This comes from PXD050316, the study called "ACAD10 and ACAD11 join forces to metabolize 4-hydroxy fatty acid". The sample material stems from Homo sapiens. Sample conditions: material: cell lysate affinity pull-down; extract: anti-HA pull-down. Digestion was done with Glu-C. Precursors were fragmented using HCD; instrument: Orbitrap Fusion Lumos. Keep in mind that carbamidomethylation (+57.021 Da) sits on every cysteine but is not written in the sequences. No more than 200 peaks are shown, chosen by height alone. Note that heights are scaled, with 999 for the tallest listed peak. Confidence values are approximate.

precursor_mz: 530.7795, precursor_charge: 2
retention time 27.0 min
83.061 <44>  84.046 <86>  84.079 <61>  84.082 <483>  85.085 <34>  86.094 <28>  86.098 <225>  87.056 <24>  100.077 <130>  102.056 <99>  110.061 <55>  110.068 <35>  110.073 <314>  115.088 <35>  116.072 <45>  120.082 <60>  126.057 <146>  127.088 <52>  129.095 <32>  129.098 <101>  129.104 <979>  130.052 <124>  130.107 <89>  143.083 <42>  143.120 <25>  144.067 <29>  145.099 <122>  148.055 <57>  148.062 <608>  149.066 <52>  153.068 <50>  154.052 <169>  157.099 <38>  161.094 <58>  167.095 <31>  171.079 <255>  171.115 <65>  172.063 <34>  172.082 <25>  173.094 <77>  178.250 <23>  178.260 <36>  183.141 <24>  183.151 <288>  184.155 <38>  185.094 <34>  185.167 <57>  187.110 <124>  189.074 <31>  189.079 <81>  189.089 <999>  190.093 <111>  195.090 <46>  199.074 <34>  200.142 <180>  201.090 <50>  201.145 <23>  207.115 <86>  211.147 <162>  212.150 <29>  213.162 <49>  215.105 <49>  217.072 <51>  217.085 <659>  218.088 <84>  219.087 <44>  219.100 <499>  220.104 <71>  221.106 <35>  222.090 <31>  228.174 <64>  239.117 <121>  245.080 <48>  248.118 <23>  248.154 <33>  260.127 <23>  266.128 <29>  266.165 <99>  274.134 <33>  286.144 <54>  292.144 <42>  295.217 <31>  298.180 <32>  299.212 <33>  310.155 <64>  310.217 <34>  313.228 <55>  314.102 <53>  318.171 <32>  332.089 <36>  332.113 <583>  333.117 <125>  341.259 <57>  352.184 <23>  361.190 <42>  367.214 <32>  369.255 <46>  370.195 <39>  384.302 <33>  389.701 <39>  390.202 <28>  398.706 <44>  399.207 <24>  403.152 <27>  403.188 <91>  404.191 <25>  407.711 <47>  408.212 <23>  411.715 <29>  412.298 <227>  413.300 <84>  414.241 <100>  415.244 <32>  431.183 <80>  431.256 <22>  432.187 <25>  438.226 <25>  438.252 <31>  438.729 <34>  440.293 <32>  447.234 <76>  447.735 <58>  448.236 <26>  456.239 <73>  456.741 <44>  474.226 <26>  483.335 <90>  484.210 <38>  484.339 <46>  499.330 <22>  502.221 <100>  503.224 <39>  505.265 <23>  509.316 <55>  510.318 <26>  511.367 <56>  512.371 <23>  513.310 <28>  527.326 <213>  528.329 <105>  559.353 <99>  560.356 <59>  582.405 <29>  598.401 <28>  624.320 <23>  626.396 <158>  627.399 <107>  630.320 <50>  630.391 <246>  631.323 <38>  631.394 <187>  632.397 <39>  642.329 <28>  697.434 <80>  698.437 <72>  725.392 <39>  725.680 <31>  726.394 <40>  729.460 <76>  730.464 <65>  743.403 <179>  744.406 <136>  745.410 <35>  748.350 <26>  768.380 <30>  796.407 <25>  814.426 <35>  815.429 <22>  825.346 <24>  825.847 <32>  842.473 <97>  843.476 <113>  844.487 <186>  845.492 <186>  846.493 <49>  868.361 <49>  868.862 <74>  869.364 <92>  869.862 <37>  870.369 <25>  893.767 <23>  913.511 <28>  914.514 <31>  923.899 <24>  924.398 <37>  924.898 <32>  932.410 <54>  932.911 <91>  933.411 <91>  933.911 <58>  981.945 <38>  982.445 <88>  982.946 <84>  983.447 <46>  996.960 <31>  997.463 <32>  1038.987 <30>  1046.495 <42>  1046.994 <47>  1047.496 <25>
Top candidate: SEDVAKIVAE - confident
Modified residues: none; Theoretical neutral mass: 1059.5448 Da; Intensity explained: 46%; Precursor neutral mass: 1059.544 Da
Identified fragments: 84.05 -> immonium E-H2O, 84.08 -> immonium K-NH3, 85.09 -> immonium K-NH3 iso1, 86.10 -> immonium L/I, 102.06 -> immonium E, 130.05 -> y1-H2O, 148.06 -> y1, 149.07 -> y1 iso1, 189.09 -> a2, 190.09 -> a2 iso1, 199.07 -> b2-H2O, 201.09 -> y2-H2O, 217.09 -> b2, 218.09 -> b2 iso1, 219.10 -> y2, 220.10 -> y2 iso1, 286.14 -> int(DVA), 299.21 -> int(VAK), 313.23 -> int(AKI), 314.10 -> b3-H2O, 318.17 -> y3, 332.11 -> b3, 333.12 -> b3 iso1, 341.26 -> int(KIV), 403.19 -> a4, 404.19 -> a4 iso1, 412.30 -> int(VAKI), 413.30 -> int(VAKI) iso1, 414.24 -> int(DVAK), 415.24 -> int(DVAK) iso1, 431.18 -> b4, 431.26 -> y4, 432.19 -> b4 iso1, 474.23 -> a5, 484.21 -> b5-H2O, 502.22 -> b5, 503.22 -> b5 iso1, 559.35 -> y5, 560.36 -> y5 iso1, 630.32 -> b6, 630.39 -> y6, 631.32 -> b6 iso1, 631.39 -> y6 iso1, 632.40 -> y6 iso2, 725.39 -> b7-H2O, 729.46 -> y7, 730.46 -> y7 iso1, 743.40 -> b7, 744.41 -> b7 iso1, 745.41 -> b7 iso2, 842.47 -> b8, 844.49 -> y8, 845.49 -> y8 iso1, 846.49 -> y8 iso2, 913.51 -> b9, 914.51 -> b9 iso1